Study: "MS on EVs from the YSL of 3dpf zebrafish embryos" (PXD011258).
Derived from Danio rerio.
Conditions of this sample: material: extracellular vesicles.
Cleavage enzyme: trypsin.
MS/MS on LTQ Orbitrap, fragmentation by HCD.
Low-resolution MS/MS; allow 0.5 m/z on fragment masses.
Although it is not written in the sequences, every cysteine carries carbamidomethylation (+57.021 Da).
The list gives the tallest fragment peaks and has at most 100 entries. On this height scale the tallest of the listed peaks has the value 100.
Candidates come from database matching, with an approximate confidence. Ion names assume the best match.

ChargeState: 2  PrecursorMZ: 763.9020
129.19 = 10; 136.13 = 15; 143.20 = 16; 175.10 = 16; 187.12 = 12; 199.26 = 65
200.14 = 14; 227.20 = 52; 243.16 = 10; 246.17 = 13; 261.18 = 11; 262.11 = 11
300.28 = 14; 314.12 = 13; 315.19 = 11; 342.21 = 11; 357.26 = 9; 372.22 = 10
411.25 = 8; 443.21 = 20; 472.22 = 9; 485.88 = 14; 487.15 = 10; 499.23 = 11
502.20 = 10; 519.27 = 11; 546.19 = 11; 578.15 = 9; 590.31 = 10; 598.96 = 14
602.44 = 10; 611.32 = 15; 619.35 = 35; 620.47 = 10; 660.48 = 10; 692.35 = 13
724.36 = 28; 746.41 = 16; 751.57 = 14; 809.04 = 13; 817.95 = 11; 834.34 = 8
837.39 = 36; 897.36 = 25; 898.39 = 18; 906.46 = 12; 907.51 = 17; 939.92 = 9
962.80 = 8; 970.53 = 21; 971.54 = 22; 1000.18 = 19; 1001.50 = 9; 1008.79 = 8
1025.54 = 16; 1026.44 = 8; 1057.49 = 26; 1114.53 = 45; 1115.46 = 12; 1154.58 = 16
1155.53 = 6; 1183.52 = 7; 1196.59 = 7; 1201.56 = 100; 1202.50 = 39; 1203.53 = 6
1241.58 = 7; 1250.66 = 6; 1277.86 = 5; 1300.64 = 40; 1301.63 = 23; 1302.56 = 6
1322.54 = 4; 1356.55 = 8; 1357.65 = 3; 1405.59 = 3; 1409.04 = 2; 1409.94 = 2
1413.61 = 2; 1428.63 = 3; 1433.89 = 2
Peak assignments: 175.10 (y1+) | 262.11 (y2+) | 724.36 (y6+) | 837.39 (y7+) | 1057.49 (y9+) | 1114.53 (y10+) | 1201.56 (y11+) | 1300.64 (y12+) | 227.20 (b2+) | 1183.52 (y11-H2O+) | 199.26 (a2+) | 499.23 (a6+) | 136.13 (immonium Y) | 1115.46 (y10+ isotope) | 1202.50 (y11+ isotope) | 1301.63 (y12+ isotope)
First choice: ILVSGGYINNAYSR - 0.99
Modifications: none | Formula: C68H107N19O21 | Precursor error: +0.4 ppm | Intensity explained: 42% | Cleavages seen: 8 of 13 | Source protein: Kelch-like protein 31 (klhl31, Q6Q7X9) | Residues: 469-482 | Species: Danio rerio | Neutral mass: 1525.789 Da | Stretches of unproven order: G6-Y7, N9-Y12